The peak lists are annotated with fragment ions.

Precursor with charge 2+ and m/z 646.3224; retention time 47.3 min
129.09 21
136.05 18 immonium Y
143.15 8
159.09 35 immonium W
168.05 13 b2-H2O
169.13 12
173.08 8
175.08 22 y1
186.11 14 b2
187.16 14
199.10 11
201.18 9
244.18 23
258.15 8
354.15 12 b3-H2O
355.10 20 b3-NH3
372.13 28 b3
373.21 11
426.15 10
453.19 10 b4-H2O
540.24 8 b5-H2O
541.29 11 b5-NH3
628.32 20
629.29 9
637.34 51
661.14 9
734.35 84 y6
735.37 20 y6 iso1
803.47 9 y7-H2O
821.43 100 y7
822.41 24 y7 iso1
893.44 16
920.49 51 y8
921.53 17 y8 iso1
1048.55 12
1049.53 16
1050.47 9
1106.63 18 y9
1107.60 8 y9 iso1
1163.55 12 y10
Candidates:
* QGWVSPAYLDR - 0.99
Mods: none; Error: -4.2 ppm; Matched intensity: 66%; Bond coverage: 6 of 10; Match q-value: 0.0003; From protein: Obscurin (OBSCN, Q5VST9); Protein's organism: Homo sapiens; Observed mass: 1290.630 Da; Residues the ladder does not order: P6-D10

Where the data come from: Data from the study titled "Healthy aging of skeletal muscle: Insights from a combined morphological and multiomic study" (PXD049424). The sample derives from Homo sapiens. Sample details: material: skeletal muscle biopsy; clinical group: healthy (no neuromuscular disorder); extract: whole tissue protein lysate, tryptic digest. The proteins underwent trypsin digestion. Fragmentation by HCD; spectra measured on Orbitrap Fusion Lumos. Fragments were measured at unit resolution, so match them within 0.5 m/z.